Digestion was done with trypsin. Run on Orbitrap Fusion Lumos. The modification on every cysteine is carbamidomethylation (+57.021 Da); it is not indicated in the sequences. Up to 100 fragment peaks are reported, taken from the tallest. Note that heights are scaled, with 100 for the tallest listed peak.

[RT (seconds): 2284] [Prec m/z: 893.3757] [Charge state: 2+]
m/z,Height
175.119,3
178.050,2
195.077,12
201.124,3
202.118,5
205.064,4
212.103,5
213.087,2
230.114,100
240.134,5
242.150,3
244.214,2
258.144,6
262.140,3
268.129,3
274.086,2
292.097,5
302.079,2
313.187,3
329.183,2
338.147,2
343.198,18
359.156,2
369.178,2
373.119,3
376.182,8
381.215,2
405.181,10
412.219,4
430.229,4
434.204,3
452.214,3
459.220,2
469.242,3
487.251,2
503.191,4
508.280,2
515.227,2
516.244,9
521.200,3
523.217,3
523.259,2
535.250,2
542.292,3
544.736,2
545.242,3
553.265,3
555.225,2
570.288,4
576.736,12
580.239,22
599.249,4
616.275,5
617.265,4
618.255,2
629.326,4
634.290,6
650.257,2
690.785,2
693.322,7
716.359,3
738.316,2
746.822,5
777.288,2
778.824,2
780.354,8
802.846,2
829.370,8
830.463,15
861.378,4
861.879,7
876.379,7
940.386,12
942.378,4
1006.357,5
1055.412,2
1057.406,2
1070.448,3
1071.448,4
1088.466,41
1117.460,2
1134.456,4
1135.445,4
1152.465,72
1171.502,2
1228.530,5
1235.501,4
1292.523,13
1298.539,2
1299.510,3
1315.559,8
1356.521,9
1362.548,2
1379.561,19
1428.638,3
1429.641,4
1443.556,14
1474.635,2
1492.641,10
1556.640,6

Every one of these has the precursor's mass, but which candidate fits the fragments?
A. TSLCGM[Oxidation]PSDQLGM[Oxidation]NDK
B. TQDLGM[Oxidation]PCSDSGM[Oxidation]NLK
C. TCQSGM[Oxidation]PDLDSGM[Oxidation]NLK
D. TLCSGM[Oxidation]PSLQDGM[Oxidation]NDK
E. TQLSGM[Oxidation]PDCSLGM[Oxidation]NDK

E, sequence TQLSGM[Oxidation]PDCSLGM[Oxidation]NDK. How many b and y ions does each candidate match? 5 for A, 5 for B, 2 for C, 4 for D and 21 for E.

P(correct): 99%
Fragment matches: 230.114 [b2+], 1152.465 [y10+], 1088.466 [y10-CH4SO+], 580.239 [y5+], 1379.561 [y13-CH4SO+], 343.198 [b3+], 1443.556 [y13+], 1292.523 [y12-CH4SO+], 940.386 [y8+], 576.736 [y10++], 405.181 [internal-LSGM[Oxidation]], 1492.641 [y14-CH4SO+], 516.244 [y5-CH4SO+], 1356.521 [y12+], 376.182 [y3+], 780.354 [y7+], 861.879 [precursor-CH4SO++ iso1], 693.322 [y6+], 634.290 [b6+], 258.144 [internal-LSG], 1556.640 [y14+], 202.118 [a2+], 616.275 [b6-H2O+], 212.103 [b2-H2O+], 746.822 [y14-CH4SO++], 240.134 [internal-LSG-H2O], 292.097 [internal-SGM[Oxidation]], 430.229 [b4+], 1235.501 [y11-CH4SO+], 617.265 [b6-NH3+], 1134.456 [y10-H2O+], 1135.445 [y10-NH3+], 205.064 [internal-GM[Oxidation]], 861.378 [precursor-CH4SO++], 570.288 [b6-CH4SO+], 629.326 [y6-CH4SO+], 412.219 [b4-H2O+], 716.359 [y7-CH4SO+], 1299.510 [y11+], 262.140 [y2+], 201.124 [internal-LS], 469.242 [b5-H2O+], 373.119 [internal-PDC], 523.217 [y4+], 242.150 [internal-QL], 459.220 [y4-CH4SO+], 213.087 [b2-NH3+], 618.255 [y11-CH4SO++], 1055.412 [y9+], 274.086 [internal-SGM[Oxidation]-H2O], 487.251 [b5+], 359.156 [y3-NH3+], 650.257 [y11++], 544.736 [y10-CH4SO++], 778.824 [y14++], 329.183 [internal-QLS]